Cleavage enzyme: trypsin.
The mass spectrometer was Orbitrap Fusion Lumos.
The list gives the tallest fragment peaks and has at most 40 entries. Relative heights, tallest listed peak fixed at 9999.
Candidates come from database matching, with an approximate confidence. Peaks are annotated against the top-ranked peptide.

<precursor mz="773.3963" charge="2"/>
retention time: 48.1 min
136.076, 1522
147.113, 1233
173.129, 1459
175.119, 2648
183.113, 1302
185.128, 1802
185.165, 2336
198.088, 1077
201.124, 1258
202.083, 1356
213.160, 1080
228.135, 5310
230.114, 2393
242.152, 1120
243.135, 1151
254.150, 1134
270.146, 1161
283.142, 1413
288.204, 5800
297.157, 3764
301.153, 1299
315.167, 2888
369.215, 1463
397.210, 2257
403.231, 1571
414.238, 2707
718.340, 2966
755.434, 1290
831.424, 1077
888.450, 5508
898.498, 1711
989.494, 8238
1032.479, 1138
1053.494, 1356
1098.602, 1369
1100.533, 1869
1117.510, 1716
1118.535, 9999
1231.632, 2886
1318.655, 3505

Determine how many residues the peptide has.
14 residues long.

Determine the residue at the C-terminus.
Arginine [R].

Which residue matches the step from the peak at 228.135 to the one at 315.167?
Delta = 87.032; match: serine (S) (residue mass 87.032).

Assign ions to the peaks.
175.119 y1+; 288.204 y2+; 403.231 y3+; 718.340 y6+; 831.424 y7+; 888.450 y8+; 989.494 y9+; 1118.535 y10+; 1231.632 y11+; 1318.655 y12+; 228.135 b2+; 315.167 b3+; 1100.533 y10-H2O+; 297.157 b3-H2O+; 173.129 internal SI-CO; 183.113 internal SI-H2O; 185.128 internal LA; 201.124 internal SI; 202.083 internal NS; 242.152 internal GLA; 243.135 internal IE

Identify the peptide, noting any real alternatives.
INSIETGLAEDDLR, 99%

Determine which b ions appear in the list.
b2 and b3.

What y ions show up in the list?
y1, y2, y3, y6, y7, y8, y9, y10, y11 and y12.